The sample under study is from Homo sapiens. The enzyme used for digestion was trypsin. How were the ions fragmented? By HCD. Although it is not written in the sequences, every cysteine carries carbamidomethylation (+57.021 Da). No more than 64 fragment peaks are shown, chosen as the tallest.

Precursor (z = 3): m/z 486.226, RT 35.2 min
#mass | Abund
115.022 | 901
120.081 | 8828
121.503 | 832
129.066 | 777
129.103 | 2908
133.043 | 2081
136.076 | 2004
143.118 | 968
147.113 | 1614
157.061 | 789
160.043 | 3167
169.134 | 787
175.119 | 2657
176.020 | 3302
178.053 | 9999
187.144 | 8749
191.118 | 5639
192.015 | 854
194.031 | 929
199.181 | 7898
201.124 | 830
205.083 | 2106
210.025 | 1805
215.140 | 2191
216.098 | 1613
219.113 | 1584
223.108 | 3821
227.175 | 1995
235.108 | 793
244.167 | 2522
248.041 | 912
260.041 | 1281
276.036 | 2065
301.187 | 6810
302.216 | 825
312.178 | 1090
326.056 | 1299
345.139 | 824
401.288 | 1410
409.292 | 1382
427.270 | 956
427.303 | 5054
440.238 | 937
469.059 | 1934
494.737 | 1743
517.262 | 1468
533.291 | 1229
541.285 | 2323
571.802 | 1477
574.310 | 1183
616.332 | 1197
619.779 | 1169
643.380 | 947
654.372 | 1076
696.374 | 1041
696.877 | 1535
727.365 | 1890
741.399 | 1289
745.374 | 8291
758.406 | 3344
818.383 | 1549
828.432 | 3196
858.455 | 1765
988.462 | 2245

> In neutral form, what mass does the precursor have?
Using (m/z − 1.00728) × 3, the mass is 1455.656 Da.

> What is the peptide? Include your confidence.
AFSYCSSLTQHR
Confidence: 99%

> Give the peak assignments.
120.081 is immonium F | 133.043 is immonium C(cam) | 136.076 is immonium Y | 175.119 is y1 | 191.118 is a2 | 219.113 is b2 | 312.178 is y2 | 440.238 is y3 | 494.737 is y8²⁺ | 541.285 is y4 | 619.779 is y10²⁺ | 654.372 is y5 | 741.399 is y6 | 828.432 is y7 | 988.462 is y8
Probable second peptide in the scan: IIEVGDTPK (2+, m/z 486.27): 147.113 is y1 | 227.175 is b2 | 244.167 is y2 | 517.262 is y5 | 616.332 is y6 | 745.374 is y7 | 858.455 is y8